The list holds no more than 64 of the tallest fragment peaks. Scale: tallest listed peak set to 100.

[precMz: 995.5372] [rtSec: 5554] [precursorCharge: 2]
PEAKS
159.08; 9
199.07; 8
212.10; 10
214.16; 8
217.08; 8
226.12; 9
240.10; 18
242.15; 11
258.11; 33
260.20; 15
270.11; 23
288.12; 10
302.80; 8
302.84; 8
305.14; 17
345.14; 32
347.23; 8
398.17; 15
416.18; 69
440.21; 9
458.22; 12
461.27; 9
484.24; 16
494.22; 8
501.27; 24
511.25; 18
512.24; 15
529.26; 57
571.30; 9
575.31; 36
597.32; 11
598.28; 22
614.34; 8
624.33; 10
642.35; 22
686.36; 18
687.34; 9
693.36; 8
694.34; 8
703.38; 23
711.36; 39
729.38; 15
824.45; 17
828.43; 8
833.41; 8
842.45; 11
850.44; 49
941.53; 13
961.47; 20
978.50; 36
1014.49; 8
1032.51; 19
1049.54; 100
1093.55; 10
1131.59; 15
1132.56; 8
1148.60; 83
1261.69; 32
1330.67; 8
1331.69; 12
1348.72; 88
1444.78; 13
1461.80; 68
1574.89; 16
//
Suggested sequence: ASEQILSLVAQFQNNSKL
Chance of being right: 0.99
Not ruled out: none found
Modifications: none
Elemental formula: C87H144N24O29
Calculated mass: 1989.0531 Da
Precursor mass error: +3.4 ppm
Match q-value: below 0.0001
From protein: Malonyl-CoA decarboxylase, mitochondrial (Mlycd, Q99J39)
Residues: 475-492
Organism: Mus musculus
Precursor neutral mass: 1989.060 Da
Stretches of unproven order: A1-S2, K17-L18
Marked peaks: b2 (159.08); int(SE-H2O) (199.07); int(QI-CO) (214.16); int(SE) (217.08); int(EQ-H2O) (240.10); int(QI) (242.15); int(EQ) (258.11); y2 (260.20); b3-H2O (270.11); b3 (288.12); int(SEQ) (345.14); y3 (347.23); b4-H2O (398.17); b4 (416.18); int(SEQI) (458.22); y4 (461.27); a5 (501.27); b5-H2O (511.25); b5-NH3 (512.24); b5 (529.26); y5 (575.31); b6-H2O (624.33); b6 (642.35); y6 (703.38); b7-H2O (711.36); b7 (729.38); b8-H2O (824.45); y7-NH3 (833.41); b8 (842.45); y7 (850.44); b9 (941.53); y8-NH3 (961.47); y8 (978.50); y9-NH3 (1032.51); y9 (1049.54); y10 (1148.60); y11 (1261.69); y12-NH3 (1331.69); y12 (1348.72); y13-NH3 (1444.78); y13 (1461.80); y14 (1574.89)

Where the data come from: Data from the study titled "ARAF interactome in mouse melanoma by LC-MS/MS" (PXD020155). Sampled organism(s): Mus musculus. Experimental condition: strain: NRAS-mutated mouse melanoma cells; material: cultured melanoma cells; medium: HAM F-12 with 10% fetal bovine serum; extract: anti-ARAF immunoprecipitation, on-bead tryptic digest. Proteolytic enzyme: trypsin. Instrument: Q Exactive HF-X; fragmentation: HCD.